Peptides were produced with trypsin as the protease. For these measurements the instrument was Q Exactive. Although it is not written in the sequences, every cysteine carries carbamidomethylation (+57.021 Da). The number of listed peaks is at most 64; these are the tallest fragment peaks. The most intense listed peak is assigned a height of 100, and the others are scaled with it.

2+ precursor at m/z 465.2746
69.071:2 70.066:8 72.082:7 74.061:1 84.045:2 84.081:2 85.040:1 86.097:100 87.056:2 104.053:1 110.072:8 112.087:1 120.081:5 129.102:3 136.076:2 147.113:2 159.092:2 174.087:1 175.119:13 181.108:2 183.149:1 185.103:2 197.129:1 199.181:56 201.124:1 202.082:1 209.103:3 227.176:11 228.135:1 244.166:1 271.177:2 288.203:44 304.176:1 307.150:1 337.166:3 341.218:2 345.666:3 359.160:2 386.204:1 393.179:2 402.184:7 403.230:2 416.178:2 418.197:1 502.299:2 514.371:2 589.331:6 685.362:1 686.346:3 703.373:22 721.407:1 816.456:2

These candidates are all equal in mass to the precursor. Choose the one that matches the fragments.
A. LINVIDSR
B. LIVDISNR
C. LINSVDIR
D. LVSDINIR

The answer is LINSVDIR, option C. Matched b and y ions by option: 6 for A, 4 for B, 9 for C and 3 for D.

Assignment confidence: very high, 99%
Explained peaks:
* 72.082 = imm V
* 86.097 = imm L/I
* 87.056 = imm N
* 112.087 = imm R-NH3
* 174.087 = internal NS-CO
* 175.119 = y1+
* 199.181 = a2+
* 202.082 = internal NS
* 227.176 = b2+
* 228.135 = internal IN
* 271.177 = y2-NH3+
* 288.203 = y2+
* 341.218 = b3+
* 386.204 = y3-NH3+
* 403.230 = y3+
* 416.178 = internal NSVD
* 502.299 = y4+
* 589.331 = y5+
* 685.362 = y6-H2O+
* 686.346 = y6-NH3+
* 703.373 = y6+
* 816.456 = y7+